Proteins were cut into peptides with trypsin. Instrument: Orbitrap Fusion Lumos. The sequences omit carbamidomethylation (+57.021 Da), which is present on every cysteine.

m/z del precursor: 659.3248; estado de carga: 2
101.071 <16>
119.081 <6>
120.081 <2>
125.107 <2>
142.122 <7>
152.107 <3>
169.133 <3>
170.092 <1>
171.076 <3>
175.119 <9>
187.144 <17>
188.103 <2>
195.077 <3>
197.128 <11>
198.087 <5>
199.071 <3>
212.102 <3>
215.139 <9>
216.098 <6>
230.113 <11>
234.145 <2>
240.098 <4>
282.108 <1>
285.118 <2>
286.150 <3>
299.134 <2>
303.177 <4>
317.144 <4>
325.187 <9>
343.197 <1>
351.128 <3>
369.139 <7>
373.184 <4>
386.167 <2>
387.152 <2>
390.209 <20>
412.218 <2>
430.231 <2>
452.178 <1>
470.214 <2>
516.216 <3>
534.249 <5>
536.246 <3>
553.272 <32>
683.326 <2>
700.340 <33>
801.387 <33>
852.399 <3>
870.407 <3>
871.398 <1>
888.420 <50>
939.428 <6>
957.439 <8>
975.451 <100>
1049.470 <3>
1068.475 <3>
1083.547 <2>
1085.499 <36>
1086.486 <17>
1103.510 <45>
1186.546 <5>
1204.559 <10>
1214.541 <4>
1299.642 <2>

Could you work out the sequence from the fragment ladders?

With a charge of 2+, the precursor at m/z 659.3248 amounts to 1316.635 Da as a neutral molecule.

y ladder, starting at 19.018 for water plus a proton, read from the C-terminus:
y1 175.119: +156.101 = R
y2 303.177: +128.058 = Q
y3 390.209: +87.032 = S
y4 553.272: +163.063 = Y
y5 700.340: +147.068 = F
y6 801.387: +101.047 = T
y7 888.420: +87.033 = S
y8 975.451: +87.031 = S
y9 1103.510: +128.059 = Q
y10 1204.559: +101.049 = T
From the last y ion up to MH+: 113.08 = L/I

b series from the N-terminal end, starting value H+ (1.007):
b2 215.139: +214.132 = a gap that could be L/I + T
b3 343.197: +128.058 = Q
b4 430.231: +87.034 = S

This spectrum was matched to LTQSSTFYSQR, which has a computed mass of 1316.636 Da. These steps cannot tell L from I.

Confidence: 0.99
Peak labels:
- immonium Q, 101.071
- immonium F, 120.081
- y_1, 175.119
- a_2, 187.144
- int. QS-CO, 188.103
- b_2-H2O, 197.128
- int. QS-H2O, 198.087
- int. TQ-H2O, 212.102
- b_2, 215.139
- int. QS, 216.098
- int. TQ, 230.113
- y_2-NH3, 286.150
- int. TQS-H2O, 299.134
- y_2, 303.177
- int. TQS, 317.144
- b_3-H2O, 325.187
- b_3, 343.197
- y_3-NH3, 373.184
- y_3, 390.209
- b_4-H2O, 412.218
- b_4, 430.231
- y_4-NH3, 536.246
- y_4, 553.272
- y_5, 700.340
- y_6, 801.387
- y_7-H2O, 870.407
- y_7-NH3, 871.398
- y_7, 888.420
- y_8-H2O, 957.439
- y_8, 975.451
- y_9-H2O, 1085.499
- y_9-NH3, 1086.486
- y_9, 1103.510
- y_10-H2O, 1186.546
- y_10, 1204.559